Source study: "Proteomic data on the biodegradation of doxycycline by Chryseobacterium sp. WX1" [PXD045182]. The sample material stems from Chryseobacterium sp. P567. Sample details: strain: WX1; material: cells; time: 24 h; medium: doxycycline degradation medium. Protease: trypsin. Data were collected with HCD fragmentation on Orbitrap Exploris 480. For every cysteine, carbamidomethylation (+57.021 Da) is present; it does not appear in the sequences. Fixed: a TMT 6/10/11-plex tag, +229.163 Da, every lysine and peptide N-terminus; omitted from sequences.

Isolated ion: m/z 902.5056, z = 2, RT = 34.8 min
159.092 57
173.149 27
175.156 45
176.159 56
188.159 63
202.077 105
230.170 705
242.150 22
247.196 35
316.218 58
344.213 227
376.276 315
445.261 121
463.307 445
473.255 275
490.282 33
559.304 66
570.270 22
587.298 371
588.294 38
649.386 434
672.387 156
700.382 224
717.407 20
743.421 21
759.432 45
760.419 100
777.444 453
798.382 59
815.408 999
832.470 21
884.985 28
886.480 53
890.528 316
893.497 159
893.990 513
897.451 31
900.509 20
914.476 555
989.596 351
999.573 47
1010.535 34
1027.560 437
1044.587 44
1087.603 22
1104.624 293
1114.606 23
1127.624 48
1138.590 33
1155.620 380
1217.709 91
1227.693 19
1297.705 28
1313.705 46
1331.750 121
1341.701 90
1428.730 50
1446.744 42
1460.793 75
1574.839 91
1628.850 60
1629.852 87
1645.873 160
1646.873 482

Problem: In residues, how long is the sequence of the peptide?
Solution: Peptide length = 11 residues.

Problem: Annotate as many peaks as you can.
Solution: 376.276: y(1) +K, 463.307: y(2) +S, 649.386: y(3) +W, 777.444: y(4) +Q, 890.528: y(5) +I, 989.596: y(6) +V, 1104.624: y(7) +D, 1217.709: y(8) +I, 1331.750: y(9) +N, 1460.793: y(10) +E, 344.213: b(1) +N, 473.255: b(2) +E, 587.298: b(3) +N, 700.382: b(4) +I, 815.408: b(5) +D, 914.476: b(6) +V, 1027.560: b(7) +I, 1155.620: b(8) +Q, 1341.701: b(9) +W, 1428.730: b(10) +S, 759.432: y(4)-H2O, 760.419: y(4)-NH3, 1087.603: y(7)-NH3, 570.270: b(3)-NH3, 798.382: b(5)-NH3, 897.451: b(6)-NH3, 1010.535: b(7)-NH3, 1138.590: b(8)-NH3, 316.218: a(1), 445.261: a(2), 559.304: a(3), 672.387: a(4), 886.480: a(6), 1127.624: a(8), 1313.705: a(9), 893.497: precursor-H2O++, 893.990: precursor-NH3++, 242.150: internal IQ, 159.092: Imm-W, 230.170: cleaved tag

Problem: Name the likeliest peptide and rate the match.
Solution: {"NENIDVIQWSK": "99%"}

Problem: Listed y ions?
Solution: y1, y2, y3, y4, y5, y6, y7, y8, y9 and y10.

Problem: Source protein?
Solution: Transcription termination/antitermination protein NusA (nusA, A0A1Z3W725, Chryseobacterium indologenes), residues 271 to 281 (shared; other genes: 1).